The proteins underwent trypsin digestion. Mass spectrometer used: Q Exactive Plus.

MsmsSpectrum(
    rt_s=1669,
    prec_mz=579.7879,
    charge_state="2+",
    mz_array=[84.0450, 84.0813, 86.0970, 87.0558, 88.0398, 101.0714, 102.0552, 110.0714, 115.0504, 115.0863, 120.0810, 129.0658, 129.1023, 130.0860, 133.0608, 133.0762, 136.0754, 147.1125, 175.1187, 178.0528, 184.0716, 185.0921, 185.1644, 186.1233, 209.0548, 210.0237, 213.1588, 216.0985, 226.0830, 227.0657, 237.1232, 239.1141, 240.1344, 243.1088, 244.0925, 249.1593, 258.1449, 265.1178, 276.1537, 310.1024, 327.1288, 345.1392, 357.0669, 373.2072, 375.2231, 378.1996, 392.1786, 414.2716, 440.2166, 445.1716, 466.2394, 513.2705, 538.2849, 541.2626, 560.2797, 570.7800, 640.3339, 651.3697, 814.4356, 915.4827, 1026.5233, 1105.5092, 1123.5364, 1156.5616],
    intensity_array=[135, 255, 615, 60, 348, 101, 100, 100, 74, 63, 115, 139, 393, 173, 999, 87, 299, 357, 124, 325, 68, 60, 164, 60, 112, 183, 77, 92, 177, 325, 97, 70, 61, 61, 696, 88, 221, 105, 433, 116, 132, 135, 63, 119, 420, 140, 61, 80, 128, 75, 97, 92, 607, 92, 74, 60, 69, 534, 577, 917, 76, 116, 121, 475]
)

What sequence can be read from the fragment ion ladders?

Precursor m/z 579.7879, charge 2+, neutral mass 1157.561 Da.

y-ion ladder, read starting at the C-terminus, from H2O plus a proton (19.018):
y1 147.1125: +128.0947 = K
y2 276.1537: +129.0412 = E
y3 375.2231: +99.0694 = V
y4 538.2849: +163.0618 = Y
y5 651.3697: +113.0848 = L/I
y6 814.4356: +163.0659 = Y
y7 915.4827: +101.0471 = T
MH+ minus the last y ion: 243.09 = tentatively D + Q, or E + N, or G + W, order unknown

b-ion series, N-terminus onward, starting at 1.007 (a proton):
b2 244.0925: +243.0852 = tentatively D + Q, or E + N, or G + W, order unknown
b3 345.1392: +101.0467 = T

Putting the steps together: (243.0852 Da)TYLYVEK. This is not a full sequence. Any L could be I.

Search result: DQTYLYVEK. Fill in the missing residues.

243.0852 = DQ (calculated 243.086)
The whole peptide comes to 1157.560 Da, against 1157.561 measured.

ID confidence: high, 99%
What each peak is: 147.1125 (y1) | 276.1537 (y2) | 375.2231 (y3) | 538.2849 (y4) | 651.3697 (y5) | 814.4356 (y6) | 915.4827 (y7) | 244.0925 (b2) | 345.1392 (b3) | 129.1023 (y1-H2O) | 130.0860 (y1-NH3) | 258.1449 (y2-H2O) | 1026.5233 (y8-NH3) | 513.2705 (y8-H2O²⁺) | 226.0830 (b2-H2O) | 227.0657 (b2-NH3) | 327.1288 (b3-H2O) | 88.0398 (a1) | 216.0985 (a2) | 570.7800 (p-H2O²⁺) | 237.1232 (int TY-CO) | 265.1178 (int TY) | 378.1996 (int TYL) | 392.1786 (int YVE) | 440.2166 (int YLY) | 541.2626 (int TYLY) | 84.0450 (E-H2O immonium) | 84.0813 (K-NH3 immonium) | 86.0970 (L/I immonium) | 101.0714 (Q immonium) | 102.0552 (E immonium) | 136.0754 (Y immonium)